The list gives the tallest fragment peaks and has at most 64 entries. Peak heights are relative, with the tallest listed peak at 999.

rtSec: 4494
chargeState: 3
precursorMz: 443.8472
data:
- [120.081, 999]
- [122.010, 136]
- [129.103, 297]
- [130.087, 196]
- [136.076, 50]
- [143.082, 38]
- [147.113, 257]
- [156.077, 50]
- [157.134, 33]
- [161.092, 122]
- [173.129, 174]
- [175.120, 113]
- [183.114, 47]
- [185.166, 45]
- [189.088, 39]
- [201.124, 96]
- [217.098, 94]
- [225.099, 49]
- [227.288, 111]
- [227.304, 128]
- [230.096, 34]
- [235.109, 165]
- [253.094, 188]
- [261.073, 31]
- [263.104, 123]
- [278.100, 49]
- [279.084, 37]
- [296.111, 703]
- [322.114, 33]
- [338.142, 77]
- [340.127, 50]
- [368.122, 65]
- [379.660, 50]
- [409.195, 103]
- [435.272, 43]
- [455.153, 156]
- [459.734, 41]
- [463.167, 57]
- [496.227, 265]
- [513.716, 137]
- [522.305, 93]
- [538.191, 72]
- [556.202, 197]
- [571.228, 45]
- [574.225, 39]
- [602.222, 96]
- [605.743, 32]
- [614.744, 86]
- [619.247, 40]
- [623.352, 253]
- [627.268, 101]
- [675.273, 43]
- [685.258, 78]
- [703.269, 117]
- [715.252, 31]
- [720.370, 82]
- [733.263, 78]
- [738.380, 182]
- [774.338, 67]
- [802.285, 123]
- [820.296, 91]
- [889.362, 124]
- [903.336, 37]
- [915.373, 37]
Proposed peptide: TSDHDFMSIC(mmts)K
Posterior probability: 0.50
Other contenders: TSDHDFMSLC(mmts)K (confidence 0.50)
Peak assignments for the first candidate:
immonium F: 120.081
y1-H2O: 129.103
y1-NH3: 130.087
y1: 147.113
a2: 161.092
internal SI-CO: 173.129
internal SI-H2O: 183.114
b2: 189.088
internal SI: 201.124
internal DH-CO: 225.099
internal DF-CO: 235.109
internal DH: 253.094
internal DF: 263.104
y2-H2O: 278.100
y2-NH3: 279.084
y2: 296.111
internal SDH-H2O: 322.114
internal SDH: 340.127
internal DHD: 368.122
y3: 409.195
internal SDHD: 455.153
y4: 496.227
y8 2+: 513.716
b5-H2O: 538.191
b5: 556.202
y9 2+: 571.228
y10-H2O 2+: 605.743
y10 2+: 614.744
y5: 627.268
a6: 675.273
b6-H2O: 685.258
b6: 703.269
y6: 774.338
y7: 889.362
b8-H2O: 903.336

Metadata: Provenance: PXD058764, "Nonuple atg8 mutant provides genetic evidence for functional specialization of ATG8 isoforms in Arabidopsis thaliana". Sample origin: Arabidopsis thaliana. Conditions of this sample: strain: Col-0; material: seedlings, 7-day-old; extract: streptavidin pull-down of biotinylated proteins, on-bead trypsin digest. The proteins had been digested by trypsin. Acquisition details: instrument Orbitrap Exploris 480, fragmentation HCD.